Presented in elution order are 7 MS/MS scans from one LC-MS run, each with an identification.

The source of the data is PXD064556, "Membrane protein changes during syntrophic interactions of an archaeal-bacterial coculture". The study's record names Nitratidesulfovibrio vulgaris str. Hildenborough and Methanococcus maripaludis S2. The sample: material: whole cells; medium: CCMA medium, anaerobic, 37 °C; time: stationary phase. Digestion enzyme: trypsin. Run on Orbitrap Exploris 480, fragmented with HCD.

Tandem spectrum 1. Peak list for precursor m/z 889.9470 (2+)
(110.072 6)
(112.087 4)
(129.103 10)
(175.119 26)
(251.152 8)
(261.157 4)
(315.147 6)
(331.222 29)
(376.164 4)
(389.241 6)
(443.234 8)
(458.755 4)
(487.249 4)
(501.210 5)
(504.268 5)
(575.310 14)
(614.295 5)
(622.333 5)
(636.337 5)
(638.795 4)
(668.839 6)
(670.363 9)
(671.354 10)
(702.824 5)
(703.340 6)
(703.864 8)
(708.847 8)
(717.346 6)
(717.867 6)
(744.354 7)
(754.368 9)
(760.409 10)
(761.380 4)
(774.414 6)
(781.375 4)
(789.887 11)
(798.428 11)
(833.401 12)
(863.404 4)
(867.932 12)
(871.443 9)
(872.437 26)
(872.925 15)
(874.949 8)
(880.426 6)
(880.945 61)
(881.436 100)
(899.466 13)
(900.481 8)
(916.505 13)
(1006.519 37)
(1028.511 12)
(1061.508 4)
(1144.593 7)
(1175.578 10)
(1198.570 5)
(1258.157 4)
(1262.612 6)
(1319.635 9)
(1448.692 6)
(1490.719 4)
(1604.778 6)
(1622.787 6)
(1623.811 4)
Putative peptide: LSAGNGSFETGANIERR [very strong]
Explained intensity: 55%; Order not fixed by the main ion series: G4-N5, G6-E9, T10-I14
Fragment assignments:
112.09 imm R-NH3
175.12 y1
331.22 y2
443.23 y3-NH3
458.76 y8++
668.84 y12++
670.36 y5-NH3
717.35 y13-NH3++
754.37 y14++
781.38 y15-NH3++
789.89 y15++
798.43 y7-NH3
833.40 y16++
863.40 b9
880.95 parent-H2O++
881.44 parent-NH3++
899.47 y8-NH3
916.51 y8
1028.51 y9-NH3
1175.58 y10-NH3
1262.61 y11-NH3
1319.64 b14
1448.69 b15
1490.72 y14-NH3
1604.78 b16

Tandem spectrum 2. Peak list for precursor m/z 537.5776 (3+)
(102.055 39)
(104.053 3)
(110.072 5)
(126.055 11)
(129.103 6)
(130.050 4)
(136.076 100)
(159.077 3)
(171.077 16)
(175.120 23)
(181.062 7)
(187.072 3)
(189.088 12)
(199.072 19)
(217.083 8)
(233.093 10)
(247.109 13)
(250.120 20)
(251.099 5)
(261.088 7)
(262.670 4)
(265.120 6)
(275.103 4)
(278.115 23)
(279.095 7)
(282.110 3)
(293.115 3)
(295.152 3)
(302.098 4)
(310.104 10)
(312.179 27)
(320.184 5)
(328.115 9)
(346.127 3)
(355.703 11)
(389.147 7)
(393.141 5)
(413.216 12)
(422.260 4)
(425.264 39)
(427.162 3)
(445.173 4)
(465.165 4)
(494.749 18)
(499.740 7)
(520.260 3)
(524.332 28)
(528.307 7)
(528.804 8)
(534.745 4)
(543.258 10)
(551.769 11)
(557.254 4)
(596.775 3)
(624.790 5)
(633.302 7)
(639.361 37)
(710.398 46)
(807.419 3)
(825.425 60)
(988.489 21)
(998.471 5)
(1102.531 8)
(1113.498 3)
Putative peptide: ESEYNYDADVIHR [very strong]
Explained intensity: 80%; Order not fixed by the main ion series: E1-S2
Fragment assignments:
102.06 a1
110.07 imm H
136.08 imm Y
159.08 internal DA-CO
175.12 y1
187.07 internal DA
189.09 a2
199.07 b2-H2O
217.08 b2
250.12 internal YN-CO
262.67 y4++
265.12 internal EY-CO
275.10 internal EY-H2O
278.12 internal YN
293.12 internal EY
295.15 y2-NH3
302.10 internal DAD
312.18 y2
320.18 y5++
328.12 b3-H2O
346.13 b3
355.70 y6++
393.14 internal NYD
413.22 y7++
425.26 y3
465.17 internal YDAD
494.75 y8++
524.33 y4
543.26 y9-NH3++
551.77 y9++
624.79 y10-NH3++
633.30 y10++
639.36 y5
710.40 y6
807.42 y7-H2O
825.43 y7
988.49 y8
1102.53 y9

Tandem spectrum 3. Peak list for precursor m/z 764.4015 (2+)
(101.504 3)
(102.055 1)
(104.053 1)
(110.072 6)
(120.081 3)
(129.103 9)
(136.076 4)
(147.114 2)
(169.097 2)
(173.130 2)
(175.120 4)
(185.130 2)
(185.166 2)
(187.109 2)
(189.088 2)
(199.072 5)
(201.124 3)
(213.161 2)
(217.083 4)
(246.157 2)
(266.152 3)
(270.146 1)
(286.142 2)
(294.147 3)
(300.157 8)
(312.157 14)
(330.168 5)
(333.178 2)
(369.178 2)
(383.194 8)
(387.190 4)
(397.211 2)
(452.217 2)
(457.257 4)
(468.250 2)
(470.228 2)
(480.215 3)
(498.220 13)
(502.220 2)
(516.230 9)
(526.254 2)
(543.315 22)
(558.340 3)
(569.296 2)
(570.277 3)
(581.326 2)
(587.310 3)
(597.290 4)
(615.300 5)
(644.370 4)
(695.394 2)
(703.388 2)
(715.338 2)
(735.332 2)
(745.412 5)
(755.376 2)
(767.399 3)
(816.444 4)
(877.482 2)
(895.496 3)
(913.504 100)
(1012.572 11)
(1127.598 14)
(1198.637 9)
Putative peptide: ESLADVPATTPLGEK [very strong]
Explained intensity: 80%; Order not fixed by the main ion series: E1-S2, P11-L12, G13-E14
Fragment assignments:
102.06 a1
129.10 y1-H2O
147.11 y1
169.10 internal PA
173.13 internal SL-CO
185.13 internal LA
189.09 a2
199.07 b2-H2O
201.12 internal SL
217.08 b2
270.15 internal PAT
286.14 internal ADV
300.16 internal LAD
312.16 b3-H2O
330.17 b3
333.18 y3
383.19 b4-H2O
387.19 internal SLAD
397.21 internal PLGE
457.26 y9++
468.25 internal PATTP
498.22 b5-H2O
516.23 b5
543.32 y5
587.31 a6
597.29 b6-H2O
615.30 b6
644.37 y6
745.41 y7
816.44 y8
895.50 y9-H2O
913.50 y9
1012.57 y10
1127.60 y11
1198.64 y12

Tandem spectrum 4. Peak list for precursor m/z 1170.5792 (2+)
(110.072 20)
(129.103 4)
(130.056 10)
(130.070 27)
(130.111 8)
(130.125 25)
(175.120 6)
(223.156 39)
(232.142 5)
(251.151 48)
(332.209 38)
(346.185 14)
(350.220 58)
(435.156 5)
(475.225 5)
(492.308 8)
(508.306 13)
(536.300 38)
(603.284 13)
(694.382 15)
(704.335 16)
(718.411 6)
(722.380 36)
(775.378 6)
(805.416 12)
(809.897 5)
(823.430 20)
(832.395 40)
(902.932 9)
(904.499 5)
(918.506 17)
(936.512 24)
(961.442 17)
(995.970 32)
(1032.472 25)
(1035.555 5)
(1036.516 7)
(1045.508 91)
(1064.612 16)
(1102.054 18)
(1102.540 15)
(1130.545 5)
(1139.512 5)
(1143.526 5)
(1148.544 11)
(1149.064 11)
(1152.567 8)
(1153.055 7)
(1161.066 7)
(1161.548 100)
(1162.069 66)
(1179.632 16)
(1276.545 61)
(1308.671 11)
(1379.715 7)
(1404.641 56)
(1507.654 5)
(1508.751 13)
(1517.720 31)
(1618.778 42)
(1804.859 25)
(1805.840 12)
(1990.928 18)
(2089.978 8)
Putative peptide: HIVWWTLKDEAEGATGAENGR [very strong]
Explained intensity: 78%; Order not fixed by the main ion series: G16-A17
Fragment assignments:
110.07 imm H
175.12 y1
223.16 a2
232.14 y2
251.15 b2
332.21 b3-H2O
346.19 y3
350.22 b3
475.23 y4
508.31 a4
536.30 b4
603.28 y6
694.38 a5
704.34 y7
722.38 b5
775.38 y8
805.42 b6-H2O
809.90 y16++
823.43 b6
832.40 y9
902.93 y17++
918.51 b7-H2O
936.51 b7
961.44 y10
995.97 y18++
1032.47 y11
1045.51 y19++
1064.61 b8
1102.05 y20++
1162.07 parent-NH3++
1179.63 b9
1276.55 y13
1308.67 b10
1379.72 b11
1404.64 y14
1508.75 b12
1517.72 y15
1618.78 y16
1804.86 y17
1990.93 y18
2089.98 y19

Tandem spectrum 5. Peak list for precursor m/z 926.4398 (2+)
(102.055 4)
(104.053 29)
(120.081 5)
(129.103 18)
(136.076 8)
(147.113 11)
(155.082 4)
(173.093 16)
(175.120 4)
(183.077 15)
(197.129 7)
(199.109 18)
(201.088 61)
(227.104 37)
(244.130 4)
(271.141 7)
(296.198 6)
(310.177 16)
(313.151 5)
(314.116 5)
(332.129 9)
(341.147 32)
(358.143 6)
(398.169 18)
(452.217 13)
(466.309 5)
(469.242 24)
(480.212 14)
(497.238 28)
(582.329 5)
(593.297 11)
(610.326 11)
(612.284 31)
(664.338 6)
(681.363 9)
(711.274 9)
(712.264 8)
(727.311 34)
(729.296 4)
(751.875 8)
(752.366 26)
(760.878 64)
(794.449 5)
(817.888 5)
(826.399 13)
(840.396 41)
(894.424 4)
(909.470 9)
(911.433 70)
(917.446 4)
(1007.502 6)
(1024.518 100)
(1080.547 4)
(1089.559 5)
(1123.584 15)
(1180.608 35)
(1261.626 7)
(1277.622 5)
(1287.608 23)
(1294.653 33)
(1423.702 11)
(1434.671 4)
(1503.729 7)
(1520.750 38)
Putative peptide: EAMPENGVLALDNGMYK [very strong]
Explained intensity: 82%; Order not fixed by the main ion series: E1-A2, N13-M15
Fragment assignments:
102.06 a1
104.05 imm M
129.10 y1-H2O
136.08 imm Y
147.11 y1
173.09 a2
183.08 b2-H2O
199.11 internal PE-CO
201.09 b2
227.10 internal PE
271.14 internal NGV
310.18 y2
314.12 b3-H2O
332.13 b3
341.15 internal PEN
358.14 internal MPE
398.17 internal PENG
497.24 internal PENGV
610.33 internal PENGVL
612.28 y5
711.27 b7-H2O
712.26 b7-NH3
727.31 y6
729.30 b7
751.88 y14-H2O++
752.37 y14-NH3++
760.88 y14++
817.89 y15-NH3++
826.40 y15++
840.40 y7
911.43 y8
1024.52 y9
1123.58 y10
1180.61 y11
1277.62 y12-NH3
1294.65 y12
1423.70 y13
1503.73 y14-NH3
1520.75 y14

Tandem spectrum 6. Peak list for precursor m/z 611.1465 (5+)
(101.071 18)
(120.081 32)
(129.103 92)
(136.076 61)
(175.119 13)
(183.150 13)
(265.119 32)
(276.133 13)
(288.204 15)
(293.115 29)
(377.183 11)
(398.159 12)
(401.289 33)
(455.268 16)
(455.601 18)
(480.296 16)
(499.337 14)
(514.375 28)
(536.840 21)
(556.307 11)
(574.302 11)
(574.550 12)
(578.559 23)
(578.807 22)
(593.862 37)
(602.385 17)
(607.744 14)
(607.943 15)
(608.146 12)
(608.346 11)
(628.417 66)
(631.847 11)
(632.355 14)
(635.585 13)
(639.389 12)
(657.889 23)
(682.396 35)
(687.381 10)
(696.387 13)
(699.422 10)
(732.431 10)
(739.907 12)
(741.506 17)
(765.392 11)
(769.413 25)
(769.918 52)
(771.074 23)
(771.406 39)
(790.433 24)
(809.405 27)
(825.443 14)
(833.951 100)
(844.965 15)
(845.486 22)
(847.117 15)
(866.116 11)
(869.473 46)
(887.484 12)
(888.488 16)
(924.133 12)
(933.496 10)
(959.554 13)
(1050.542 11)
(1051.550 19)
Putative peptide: KVAFFRPIINQASTDVRDHDINLILR [very strong]
Explained intensity: 52%; Order not fixed by the main ion series: K1-I8, V16-D20
Fragment assignments:
101.07 imm Q
120.08 imm F
175.12 y1
288.20 y2
401.29 y3
455.27 y11+++
455.60 y11+++ iso1
480.30 b8++
514.38 y4
536.84 b9++
556.31 y14+++
593.86 b10++
607.74 parent-NH3^5
607.94 parent-NH3^5 iso1
608.15 parent-NH3^5 iso2
608.35 parent-NH3^5 iso3
628.42 y5
657.89 b11++
682.40 y11++
732.43 b6-NH3
739.91 y12++
741.51 y6
771.07 b20+++
771.41 b20+++ iso1
790.43 y13++
825.44 y14-NH3++
833.95 y14++
844.97 b15++
869.47 y15++
933.50 y16++
Probably co-isolated: YEFQVLYGMAEPVRK [z=3] - b2 293.12, y4 499.34, y6 699.42, y8 887.48, y9 1050.54

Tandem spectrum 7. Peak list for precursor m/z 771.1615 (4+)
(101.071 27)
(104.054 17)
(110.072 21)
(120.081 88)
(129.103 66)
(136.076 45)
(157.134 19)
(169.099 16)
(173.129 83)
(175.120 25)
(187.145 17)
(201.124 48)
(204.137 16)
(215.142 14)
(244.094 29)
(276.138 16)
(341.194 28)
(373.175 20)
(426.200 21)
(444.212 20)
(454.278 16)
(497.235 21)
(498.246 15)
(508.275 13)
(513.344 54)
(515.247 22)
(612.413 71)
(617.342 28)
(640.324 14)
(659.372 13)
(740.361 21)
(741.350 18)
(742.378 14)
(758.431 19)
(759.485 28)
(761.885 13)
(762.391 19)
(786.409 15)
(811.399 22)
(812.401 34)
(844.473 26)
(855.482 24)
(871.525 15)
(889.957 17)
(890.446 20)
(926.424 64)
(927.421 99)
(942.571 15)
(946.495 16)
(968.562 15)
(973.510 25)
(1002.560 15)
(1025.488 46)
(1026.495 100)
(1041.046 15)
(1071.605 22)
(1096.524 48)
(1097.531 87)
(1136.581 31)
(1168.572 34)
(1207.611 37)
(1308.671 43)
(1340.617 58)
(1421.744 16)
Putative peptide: KTIGIVFQDSTLDNQLTAYENLYIHGK [very strong]
Explained intensity: 37%; Order not fixed by the main ion series: K1-I5, Q8-D9, S10-T11, D13-Q15, N21-L22, G26-K27
Fragment assignments:
101.07 imm Q
110.07 imm H
120.08 imm F
129.10 y1-H2O
136.08 imm Y
204.14 y2
341.19 y3
454.28 y4
513.34 b5
612.41 b6
617.34 y5
759.49 b7
844.47 y7
889.96 y15++
946.50 y16++
973.51 y8
1002.56 b9
1071.61 b10-H2O
1136.58 y9
1207.61 y10
1308.67 y11
1421.74 y12
Probably co-isolated: SLGDAAVDATMFWR [z=2] - y1 175.12, b2 201.12, b4 373.18, b5 444.21, b6 515.25, y5 740.36, y6 811.40, y7 926.42, y8 1025.49